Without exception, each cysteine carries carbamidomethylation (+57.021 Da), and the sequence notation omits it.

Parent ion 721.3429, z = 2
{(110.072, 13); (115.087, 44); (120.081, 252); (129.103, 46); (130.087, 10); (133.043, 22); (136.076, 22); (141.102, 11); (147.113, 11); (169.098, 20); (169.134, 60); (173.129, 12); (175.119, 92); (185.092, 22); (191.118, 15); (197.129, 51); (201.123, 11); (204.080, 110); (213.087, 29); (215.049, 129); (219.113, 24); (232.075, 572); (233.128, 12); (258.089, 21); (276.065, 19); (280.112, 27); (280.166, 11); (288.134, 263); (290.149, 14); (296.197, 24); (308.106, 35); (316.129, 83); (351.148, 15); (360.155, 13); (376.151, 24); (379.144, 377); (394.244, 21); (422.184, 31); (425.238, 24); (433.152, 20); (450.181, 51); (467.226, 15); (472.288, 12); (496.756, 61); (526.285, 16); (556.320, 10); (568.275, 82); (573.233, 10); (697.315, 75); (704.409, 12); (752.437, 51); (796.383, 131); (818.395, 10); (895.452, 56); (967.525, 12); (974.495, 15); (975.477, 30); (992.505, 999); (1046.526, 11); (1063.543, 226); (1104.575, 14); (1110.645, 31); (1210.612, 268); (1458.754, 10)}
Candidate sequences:
- ACFAPVVETYER | 99%
Modifications: only the fixed ones; Theoretical neutral mass: 1440.6708 Da; Explained intensity: 78%; Species: Frankia alni; Measured neutral mass: 1440.671 Da; Order not fixed by the main ion series: A1-C2, Y10-E11
Peak assignments:
{(110.072, 13) ?; (115.087, 44) ?; (120.081, 252) F immonium; (129.103, 46) ?; (130.087, 10) ?; (133.043, 22) C(cam) immonium; (136.076, 22) Y immonium; (141.102, 11) int(AP-CO); (147.113, 11) ?; (169.098, 20) int(AP); (169.134, 60) int(PV-CO); (173.129, 12) ?; (175.119, 92) y1; (185.092, 22) ?; (191.118, 15) int(FA-CO); (197.129, 51) int(PV); (201.123, 11) ?; (204.080, 110) a2; (213.087, 29) ?; (215.049, 129) ?; (219.113, 24) int(FA); (232.075, 572) b2; (233.128, 12) ?; (258.089, 21) ?; (276.065, 19) ?; (280.112, 27) int(CF-CO); (280.166, 11) ?; (288.134, 263) ?; (290.149, 14) ?; (296.197, 24) int(PVV); (308.106, 35) int(CF); (316.129, 83) ?; (351.148, 15) a3; (360.155, 13) ?; (376.151, 24) ?; (379.144, 377) b3; (394.244, 21) ?; (422.184, 31) a4; (425.238, 24) int(PVVE); (433.152, 20) ?; (450.181, 51) b4; (467.226, 15) y3; (472.288, 12) ?; (496.756, 61) y8++; (526.285, 16) int(PVVET); (556.320, 10) ?; (568.275, 82) y4; (573.233, 10) ?; (697.315, 75) y5; (704.409, 12) ?; (752.437, 51) ?; (796.383, 131) y6; (818.395, 10) ?; (895.452, 56) y7; (967.525, 12) ?; (974.495, 15) y8-H2O; (975.477, 30) ?; (992.505, 999) y8; (1046.526, 11) ?; (1063.543, 226) y9; (1104.575, 14) ?; (1110.645, 31) ?; (1210.612, 268) y10; (1458.754, 10) ?}

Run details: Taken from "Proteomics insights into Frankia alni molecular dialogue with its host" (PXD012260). Sample origin: Frankia alni ACN14a. Sample details: strain: ACN14a. For digestion, trypsin was used. Data acquired on Q Exactive.